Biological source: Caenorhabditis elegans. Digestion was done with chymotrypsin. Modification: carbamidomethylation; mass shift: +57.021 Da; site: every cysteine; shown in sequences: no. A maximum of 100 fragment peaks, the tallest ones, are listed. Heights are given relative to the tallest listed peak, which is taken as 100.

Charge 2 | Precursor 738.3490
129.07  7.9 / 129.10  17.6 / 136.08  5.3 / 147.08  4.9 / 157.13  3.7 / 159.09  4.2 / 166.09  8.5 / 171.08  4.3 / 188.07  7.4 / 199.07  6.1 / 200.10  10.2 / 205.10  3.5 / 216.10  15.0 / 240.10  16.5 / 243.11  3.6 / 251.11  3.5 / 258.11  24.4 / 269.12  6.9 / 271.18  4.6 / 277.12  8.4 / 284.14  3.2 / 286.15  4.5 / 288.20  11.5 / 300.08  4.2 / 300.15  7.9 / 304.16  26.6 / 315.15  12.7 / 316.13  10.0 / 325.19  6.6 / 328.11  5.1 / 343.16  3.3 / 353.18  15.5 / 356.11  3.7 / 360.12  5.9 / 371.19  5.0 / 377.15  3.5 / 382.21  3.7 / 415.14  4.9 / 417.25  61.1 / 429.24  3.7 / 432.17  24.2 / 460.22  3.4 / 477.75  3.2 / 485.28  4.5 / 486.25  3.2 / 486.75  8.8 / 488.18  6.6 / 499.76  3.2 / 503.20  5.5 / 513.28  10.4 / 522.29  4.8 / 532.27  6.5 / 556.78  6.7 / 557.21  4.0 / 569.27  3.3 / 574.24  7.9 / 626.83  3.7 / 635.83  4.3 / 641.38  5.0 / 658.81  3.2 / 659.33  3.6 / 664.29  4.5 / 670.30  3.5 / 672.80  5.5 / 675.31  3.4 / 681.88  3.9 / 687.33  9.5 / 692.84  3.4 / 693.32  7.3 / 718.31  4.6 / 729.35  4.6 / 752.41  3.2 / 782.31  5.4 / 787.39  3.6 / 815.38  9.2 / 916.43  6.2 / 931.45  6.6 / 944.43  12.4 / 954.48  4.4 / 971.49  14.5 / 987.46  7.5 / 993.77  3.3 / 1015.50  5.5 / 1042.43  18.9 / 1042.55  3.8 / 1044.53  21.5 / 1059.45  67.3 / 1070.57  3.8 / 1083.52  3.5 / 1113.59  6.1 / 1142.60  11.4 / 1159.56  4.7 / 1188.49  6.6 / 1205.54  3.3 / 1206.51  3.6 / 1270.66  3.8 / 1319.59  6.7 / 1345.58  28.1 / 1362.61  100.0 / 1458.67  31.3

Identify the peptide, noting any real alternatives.
RCDAALQEDERL
Reliability: very strong
Alternative assignments: nothing close

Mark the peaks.
258.11 -> int. DAA; 271.18 -> y2-NH3; 288.20 -> y2; 353.18 -> int. LQE-H2O; 371.19 -> int. LQE; 415.14 -> b3-NH3; 417.25 -> y3; 432.17 -> b3; 503.20 -> b4; 532.27 -> y4; 557.21 -> b5-NH3; 574.24 -> b5; 659.33 -> a6; 664.29 -> b11-NH3++; 670.30 -> b6-NH3; 672.80 -> b11++; 687.33 -> b6; 729.35 -> prec-H2O++; 787.39 -> a7; 815.38 -> b7; 916.43 -> a8; 944.43 -> b8; 1042.43 -> b9-NH3; 1044.53 -> y9; 1059.45 -> b9; 1159.56 -> y10; 1188.49 -> b10; 1319.59 -> y11